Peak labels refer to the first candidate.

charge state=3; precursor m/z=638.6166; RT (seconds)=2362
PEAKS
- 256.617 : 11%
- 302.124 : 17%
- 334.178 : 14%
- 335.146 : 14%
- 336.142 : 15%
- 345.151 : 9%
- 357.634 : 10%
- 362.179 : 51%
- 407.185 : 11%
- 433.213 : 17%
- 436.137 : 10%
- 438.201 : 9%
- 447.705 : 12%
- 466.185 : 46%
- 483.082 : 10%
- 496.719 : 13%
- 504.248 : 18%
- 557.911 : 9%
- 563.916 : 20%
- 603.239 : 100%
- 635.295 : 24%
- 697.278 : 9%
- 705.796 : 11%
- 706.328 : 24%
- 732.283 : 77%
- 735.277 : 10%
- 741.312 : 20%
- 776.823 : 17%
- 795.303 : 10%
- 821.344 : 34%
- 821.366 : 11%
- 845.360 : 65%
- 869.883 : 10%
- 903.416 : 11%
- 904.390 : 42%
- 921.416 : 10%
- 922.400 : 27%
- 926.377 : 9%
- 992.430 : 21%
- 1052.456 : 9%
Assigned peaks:
821.37,y7
992.43,b9
Ranking:
#1 VNINDSGEYTC(cam)KAENSI 60%
Observed mass: 1912.828 Da

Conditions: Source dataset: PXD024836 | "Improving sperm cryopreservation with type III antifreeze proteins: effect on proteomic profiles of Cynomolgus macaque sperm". Experimental condition: organism: Macaca fascicularis; material: sperm. Proteins were proteolysed with trypsin. Acquired on timsTOF Pro.